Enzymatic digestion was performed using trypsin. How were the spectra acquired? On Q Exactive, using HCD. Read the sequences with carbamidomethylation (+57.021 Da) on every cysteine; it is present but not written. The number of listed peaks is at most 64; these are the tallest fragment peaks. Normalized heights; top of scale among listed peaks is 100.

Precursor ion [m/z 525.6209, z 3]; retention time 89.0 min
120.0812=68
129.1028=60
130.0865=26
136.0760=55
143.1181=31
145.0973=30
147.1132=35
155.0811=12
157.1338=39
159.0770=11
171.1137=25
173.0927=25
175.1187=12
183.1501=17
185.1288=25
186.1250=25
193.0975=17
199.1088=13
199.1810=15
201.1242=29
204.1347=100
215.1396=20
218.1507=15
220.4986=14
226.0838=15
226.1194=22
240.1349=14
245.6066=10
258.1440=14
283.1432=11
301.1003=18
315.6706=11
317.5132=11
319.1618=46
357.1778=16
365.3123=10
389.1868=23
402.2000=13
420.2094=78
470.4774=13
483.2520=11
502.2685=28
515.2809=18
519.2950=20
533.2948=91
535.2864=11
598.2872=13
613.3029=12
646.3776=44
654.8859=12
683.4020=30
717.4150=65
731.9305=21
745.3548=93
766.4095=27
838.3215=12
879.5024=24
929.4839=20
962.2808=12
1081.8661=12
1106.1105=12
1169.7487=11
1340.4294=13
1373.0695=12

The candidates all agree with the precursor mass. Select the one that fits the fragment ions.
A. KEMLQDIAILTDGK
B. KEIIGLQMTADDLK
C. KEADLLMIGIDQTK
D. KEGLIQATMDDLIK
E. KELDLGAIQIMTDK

KEMLQDIAILTDGK, candidate A.

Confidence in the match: 0.99
Assignments: [(147.11, "y1"), (204.13, "y2"), (319.16, "y3"), (420.21, "y4"), (533.29, "y5"), (646.38, "y6"), (717.42, "y7"), (258.14, "b2"), (389.19, "b3"), (502.27, "b4"), (315.67, "b5^2"), (745.35, "b6"), (929.48, "b8"), (129.10, "y1-18"), (130.09, "y1-17"), (186.13, "y2-18"), (402.20, "y4-18"), (515.28, "y5-18"), (240.13, "b2-18"), (613.30, "b5-17"), (157.13, "internal IA-28"), (185.13, "internal IA"), (215.14, "internal LT"), (357.18, "internal LQD")]